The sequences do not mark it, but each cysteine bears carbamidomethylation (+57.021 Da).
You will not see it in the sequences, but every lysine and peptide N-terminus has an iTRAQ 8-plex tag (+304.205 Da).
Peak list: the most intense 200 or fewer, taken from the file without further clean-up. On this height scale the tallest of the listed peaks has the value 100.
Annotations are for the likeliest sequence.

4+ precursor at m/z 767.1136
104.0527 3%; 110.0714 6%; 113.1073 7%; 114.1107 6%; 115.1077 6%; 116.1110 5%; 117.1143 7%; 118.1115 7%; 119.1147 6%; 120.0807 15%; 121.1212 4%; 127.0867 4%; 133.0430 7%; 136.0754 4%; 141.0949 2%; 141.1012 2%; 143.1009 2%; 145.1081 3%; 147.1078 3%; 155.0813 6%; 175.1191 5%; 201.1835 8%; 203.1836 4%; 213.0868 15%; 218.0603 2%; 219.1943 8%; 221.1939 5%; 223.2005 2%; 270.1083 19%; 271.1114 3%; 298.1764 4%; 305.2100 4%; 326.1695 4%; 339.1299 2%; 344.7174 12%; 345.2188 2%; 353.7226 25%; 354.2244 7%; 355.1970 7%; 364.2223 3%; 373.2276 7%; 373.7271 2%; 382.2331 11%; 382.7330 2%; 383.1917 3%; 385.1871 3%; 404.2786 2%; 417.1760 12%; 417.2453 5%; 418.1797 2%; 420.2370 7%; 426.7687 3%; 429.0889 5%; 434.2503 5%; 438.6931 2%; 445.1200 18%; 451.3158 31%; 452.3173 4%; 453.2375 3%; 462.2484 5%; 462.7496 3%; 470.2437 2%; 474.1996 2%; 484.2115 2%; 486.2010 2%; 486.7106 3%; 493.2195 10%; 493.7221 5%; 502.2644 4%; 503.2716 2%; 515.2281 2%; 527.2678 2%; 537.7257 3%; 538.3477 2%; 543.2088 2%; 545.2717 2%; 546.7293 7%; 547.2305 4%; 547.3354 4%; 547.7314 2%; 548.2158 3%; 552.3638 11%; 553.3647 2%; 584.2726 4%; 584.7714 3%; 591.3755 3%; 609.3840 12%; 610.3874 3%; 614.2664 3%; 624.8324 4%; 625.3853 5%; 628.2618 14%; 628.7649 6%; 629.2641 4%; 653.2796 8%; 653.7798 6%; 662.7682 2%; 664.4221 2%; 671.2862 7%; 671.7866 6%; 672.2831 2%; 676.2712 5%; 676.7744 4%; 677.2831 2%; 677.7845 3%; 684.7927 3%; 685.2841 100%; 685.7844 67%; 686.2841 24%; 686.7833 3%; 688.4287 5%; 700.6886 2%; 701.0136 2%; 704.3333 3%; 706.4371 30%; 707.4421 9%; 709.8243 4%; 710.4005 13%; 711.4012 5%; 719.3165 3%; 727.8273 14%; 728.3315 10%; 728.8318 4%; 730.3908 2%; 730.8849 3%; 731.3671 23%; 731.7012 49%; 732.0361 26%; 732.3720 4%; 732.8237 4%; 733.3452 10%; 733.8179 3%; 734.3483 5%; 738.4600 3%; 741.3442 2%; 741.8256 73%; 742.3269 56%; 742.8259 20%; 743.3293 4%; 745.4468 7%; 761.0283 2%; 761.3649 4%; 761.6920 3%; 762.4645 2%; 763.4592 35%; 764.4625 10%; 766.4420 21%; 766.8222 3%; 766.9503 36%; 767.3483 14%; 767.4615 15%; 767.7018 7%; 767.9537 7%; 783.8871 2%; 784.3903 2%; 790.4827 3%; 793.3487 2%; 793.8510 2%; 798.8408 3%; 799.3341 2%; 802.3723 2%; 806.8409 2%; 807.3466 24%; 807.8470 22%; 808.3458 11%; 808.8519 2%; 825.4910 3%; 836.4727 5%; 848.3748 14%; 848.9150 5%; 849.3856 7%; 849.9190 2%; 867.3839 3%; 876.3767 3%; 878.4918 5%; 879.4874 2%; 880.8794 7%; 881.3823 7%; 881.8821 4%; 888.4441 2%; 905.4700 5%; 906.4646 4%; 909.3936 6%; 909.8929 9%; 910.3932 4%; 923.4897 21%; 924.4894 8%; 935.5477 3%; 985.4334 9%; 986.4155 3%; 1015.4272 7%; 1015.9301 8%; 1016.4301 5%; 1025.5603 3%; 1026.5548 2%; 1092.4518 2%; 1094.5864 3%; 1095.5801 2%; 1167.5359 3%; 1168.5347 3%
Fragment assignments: [(451.3158, "y1"), (552.3638, "y2"), (609.3840, "y3"), (706.4371, "y4"), (353.7226, "y4^2+"), (763.4592, "y5"), (382.2331, "y5^2+"), (923.4897, "y6"), (462.2484, "y6^2+"), (624.8324, "y9^2+"), (420.2370, "b1"), (704.3333, "b3"), (876.3767, "b5"), (438.6931, "b5^2+"), (1092.4518, "b7"), (546.7293, "b7^2+"), (628.2618, "b8^2+"), (685.2841, "b9^2+"), (741.8256, "b10^2+"), (807.3466, "b11^2+"), (880.8794, "b12^2+"), (909.3936, "b13^2+"), (1015.4272, "b15^2+"), (591.3755, "y3-H2O"), (688.4287, "y4-H2O"), (344.7174, "y4-H2O^2+"), (745.4468, "y5-H2O"), (373.2276, "y5-H2O^2+"), (905.4700, "y6-H2O"), (453.2375, "y6-H2O^2+"), (783.8871, "y12-NH3^2+"), (503.2716, "b2-CH4SO"), (537.7257, "b7-H2O^2+"), (676.2712, "b9-H2O^2+"), (732.8237, "b10-H2O^2+"), (798.8408, "b11-NH3^2+"), (848.3748, "a5"), (127.0867, "GP-CO internal"), (155.0813, "GP internal"), (213.0868, "PD internal"), (218.0603, "CG internal"), (270.1083, "GPD internal"), (326.1695, "PDI internal"), (383.1917, "GPDI internal"), (417.1760, "FGPD internal"), (486.2010, "PDIC internal"), (104.0527, "immonium M"), (110.0714, "immonium H"), (133.0430, "immonium C(cam)"), (136.0754, "immonium Y"), (305.2100, "tag ion"), (113.1073, "reporter"), (114.1107, "reporter"), (115.1077, "reporter"), (116.1110, "reporter"), (117.1143, "reporter"), (118.1115, "reporter"), (119.1147, "reporter"), (121.1212, "reporter"), (271.1114, "GPD internal M+1"), (345.2188, "y4-H2O^2+ M+1"), (354.2244, "y4^2+ M+1"), (373.7271, "y5-H2O^2+ M+1"), (382.7330, "y5^2+ M+1"), (418.1797, "FGPD internal M+1"), (452.3173, "y1 M+1"), (462.7496, "y6^2+ M+1"), (547.2305, "b7^2+ M+1"), (547.7314, "b7^2+ M+2"), (553.3647, "y2 M+1"), (610.3874, "y3 M+1"), (628.7649, "b8^2+ M+1"), (629.2641, "b8^2+ M+2"), (676.7744, "b9-H2O^2+ M+1"), (677.2831, "b9-H2O^2+ M+2"), (677.7845, "b9-H2O^2+ M+3"), (685.7844, "b9^2+ M+1"), (686.2841, "b9^2+ M+2"), (686.7833, "b9^2+ M+3"), (707.4421, "y4 M+1"), (742.3269, "b10^2+ M+1"), (742.8259, "b10^2+ M+2"), (743.3293, "b10^2+ M+3"), (764.4625, "y5 M+1"), (784.3903, "y12-NH3^2+ M+1"), (799.3341, "b11-NH3^2+ M+1"), (807.8470, "b11^2+ M+1"), (808.3458, "b11^2+ M+2"), (808.8519, "b11^2+ M+3"), (849.3856, "a5 M+1"), (881.3823, "b12^2+ M+1"), (881.8821, "b12^2+ M+2"), (906.4646, "y6-H2O M+1"), (909.8929, "b13^2+ M+1"), (910.3932, "b13^2+ M+2"), (924.4894, "y6 M+1"), (1015.9301, "b15^2+ M+1"), (1016.4301, "b15^2+ M+2")]
Call: DM(+15.99)HGDSEYNIMFGPDICGPGTK (near certain, 99%)
Modifications: oxidation on M2
Monoisotopic mass: 3064.4190 Da
Error: +2.1 ppm
Share of listed intensity explained: 63%
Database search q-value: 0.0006
Precursor neutral mass: 3064.425 Da
Stretches of unproven order: M2-H3, G4-D5, S6-E7, P14-D15

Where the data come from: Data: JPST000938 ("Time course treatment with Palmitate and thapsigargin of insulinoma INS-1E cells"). Source species: Rattus rattus. Sample details: material: INS-1E insulinoma cells; strain: INS-1E. Digested with trypsin. The mass spectrometer used was LTQ Orbitrap Velos, with HCD as the fragmentation method.